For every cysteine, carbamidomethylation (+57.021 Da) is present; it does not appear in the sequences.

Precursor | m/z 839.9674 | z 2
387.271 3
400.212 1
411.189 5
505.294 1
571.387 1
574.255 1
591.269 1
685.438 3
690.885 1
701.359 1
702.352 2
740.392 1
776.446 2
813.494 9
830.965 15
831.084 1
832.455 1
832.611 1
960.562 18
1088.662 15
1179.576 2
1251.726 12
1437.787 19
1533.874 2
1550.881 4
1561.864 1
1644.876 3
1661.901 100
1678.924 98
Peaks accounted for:
ion	m/z
y3	387.271
y5	571.387
y6	685.438
y7	813.494
y8	960.562
y9	1088.662
y10	1251.726
y11(2+)	690.885
y12	1437.787
y13	1550.881
b5	591.269
b10	1179.576
b4-17	411.189
b5-17	574.255
b6-18	701.359
b6-17	702.352
precursor-18(2+)	830.965
precursor	1678.924
Suggested sequence: QLGEYKFQNALLVR
Conf.: 0.99
Formula: C77H123N21O21
Share of listed intensity explained: 65%
Cleavages seen: 11 of 13
Protein match: Albumin (ALB, P02768)
Position in protein: 421-434
Observed mass: 1677.920 Da
Termini: one end was not made by the enzyme
Residues the ladder does not order: L12-R14

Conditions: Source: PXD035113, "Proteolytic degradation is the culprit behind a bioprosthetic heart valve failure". The sample derives from Homo sapiens. The study asks which factors drive structural valve deterioration of bioprosthetic heart valves fixed with ethylene glycol diglycidyl ether (EGDE) instead of glutaraldehyde. Proteomes of EGDE-treated bioprosthetic valves explanted because of structural valve deterioration were compared with native aortic valves excised for calcific aortic valve disease. Proteolysis: trypsin. Recorded on maXis.